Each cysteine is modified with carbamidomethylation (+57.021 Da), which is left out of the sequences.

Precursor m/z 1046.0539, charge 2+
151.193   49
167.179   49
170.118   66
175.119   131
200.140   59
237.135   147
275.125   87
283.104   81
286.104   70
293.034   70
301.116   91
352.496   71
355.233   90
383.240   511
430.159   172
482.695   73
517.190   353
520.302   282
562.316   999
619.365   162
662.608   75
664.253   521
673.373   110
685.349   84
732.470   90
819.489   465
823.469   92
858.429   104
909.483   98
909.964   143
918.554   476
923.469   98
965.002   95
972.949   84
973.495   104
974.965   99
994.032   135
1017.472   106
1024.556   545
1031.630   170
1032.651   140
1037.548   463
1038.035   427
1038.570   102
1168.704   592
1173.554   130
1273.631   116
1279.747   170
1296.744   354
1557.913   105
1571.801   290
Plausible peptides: {"[Carbamyl]-STSESFIQHIVSLVHHVK": "firm, 99%"}
Modified residues: carbamylation on the N-terminus | Calculated monoisotopic mass: 2090.0909 Da | Matched intensity: 54% | Protein: Bcl-2-associated transcription factor 1 (BCLAF1, Q9NYF8) | Location: 600-617 | Species: Homo sapiens | Observed mass: 2090.093 Da | Residues the ladder does not order: S1-I7, S12-L13, V17-K18
Explained peaks: {"y3+": 383.240, "y4+": 520.302, "y5+": 619.365, "y7+": 819.489, "y8+": 918.554, "y9+": 1031.630, "y10+": 1168.704, "y11+": 1296.744, "b10+": 1173.554, "b14+": 1571.801, "b16++": 923.469, "y11-NH3+": 1279.747, "b3-H2O+": 301.116, "b4-H2O+": 430.159, "b5-H2O+": 517.190, "b6-H2O+": 664.253, "precursor-NH3++": 1037.548, "internal-VH": 237.135, "internal-HH": 275.125}

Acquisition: In terms of species, the sample is from Homo sapiens. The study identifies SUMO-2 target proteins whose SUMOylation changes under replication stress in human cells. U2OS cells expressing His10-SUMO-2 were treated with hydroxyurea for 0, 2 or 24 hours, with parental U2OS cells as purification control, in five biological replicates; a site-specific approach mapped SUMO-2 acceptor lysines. Sample conditions: strain: U2OS; treatment: hydroxyurea; time: 2 h; extract: His10-SUMO-2 conjugate purification (denaturing). The proteins underwent trypsin digestion. Fragmentation = HCD.